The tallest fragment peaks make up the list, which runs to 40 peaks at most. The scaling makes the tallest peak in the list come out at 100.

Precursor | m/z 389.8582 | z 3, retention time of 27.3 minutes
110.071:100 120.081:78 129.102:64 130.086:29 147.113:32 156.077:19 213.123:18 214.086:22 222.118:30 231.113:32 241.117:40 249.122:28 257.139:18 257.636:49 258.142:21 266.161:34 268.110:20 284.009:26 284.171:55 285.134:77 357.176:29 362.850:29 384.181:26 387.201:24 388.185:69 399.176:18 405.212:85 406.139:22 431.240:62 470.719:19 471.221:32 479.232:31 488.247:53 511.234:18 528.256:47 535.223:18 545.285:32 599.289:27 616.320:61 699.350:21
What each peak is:
m/z 110.071: H immonium
m/z 120.081: F immonium
m/z 129.102: y1-H2O
m/z 130.086: y1-NH3
m/z 147.113: y1
m/z 241.117: b2-NH3
m/z 257.139: internal FH-CO
m/z 258.142: b2
m/z 266.161: y2-H2O
m/z 284.171: y2
m/z 285.134: internal FH
m/z 384.181: parent-NH3+++
m/z 387.201: b3-H2O
m/z 388.185: b3-NH3
m/z 399.176: internal NFH
m/z 405.212: b3
m/z 431.240: y3
m/z 488.247: b4-CH4SO
m/z 511.234: b8++
m/z 528.256: y4-NH3
m/z 535.223: b4-NH3
m/z 545.285: y4
m/z 599.289: y5-NH3
m/z 616.320: y5
Match: KEFM(+15.99)ANFHK (99%)
Mods: oxidation on M4
Calculated monoisotopic mass: 1166.5543 Da
Precursor mass error: -1.3 ppm
Explained intensity: 72%
Organism: Homo sapiens

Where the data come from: Taxon: Homo sapiens. Fragmentation by HCD.